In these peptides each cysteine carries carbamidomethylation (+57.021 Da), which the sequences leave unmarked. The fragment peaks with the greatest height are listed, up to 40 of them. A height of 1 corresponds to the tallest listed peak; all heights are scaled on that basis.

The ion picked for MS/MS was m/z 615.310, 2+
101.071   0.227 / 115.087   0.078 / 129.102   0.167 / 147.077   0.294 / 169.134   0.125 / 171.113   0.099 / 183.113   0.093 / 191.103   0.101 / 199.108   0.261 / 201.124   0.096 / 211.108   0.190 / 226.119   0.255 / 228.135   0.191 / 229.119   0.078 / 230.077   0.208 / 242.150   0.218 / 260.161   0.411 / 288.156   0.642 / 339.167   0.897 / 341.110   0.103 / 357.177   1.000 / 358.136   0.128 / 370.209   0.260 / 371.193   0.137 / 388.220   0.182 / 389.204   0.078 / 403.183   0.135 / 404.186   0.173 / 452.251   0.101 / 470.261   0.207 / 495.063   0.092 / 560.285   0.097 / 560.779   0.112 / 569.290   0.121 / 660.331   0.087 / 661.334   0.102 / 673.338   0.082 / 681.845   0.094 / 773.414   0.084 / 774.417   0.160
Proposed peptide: DNAGVIVNNKGE
Estimated confidence: 0.90
Could also be: -
Theoretical neutral mass: 1228.6048 Da
Share of listed intensity explained: 7%
Bonds covered: 4 of 11
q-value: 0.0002
Labelled peaks: 230.08 b2, 358.14 b4, 341.11 b4-NH3, 660.33 y6, 773.41 y7

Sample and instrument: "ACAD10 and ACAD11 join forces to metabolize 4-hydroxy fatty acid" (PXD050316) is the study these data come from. Taxonomy: Homo sapiens. Sample conditions: material: cell lysate affinity pull-down; extract: anti-HA pull-down. Digested with Glu-C. Instrument: Orbitrap Fusion Lumos (fragmentation by HCD).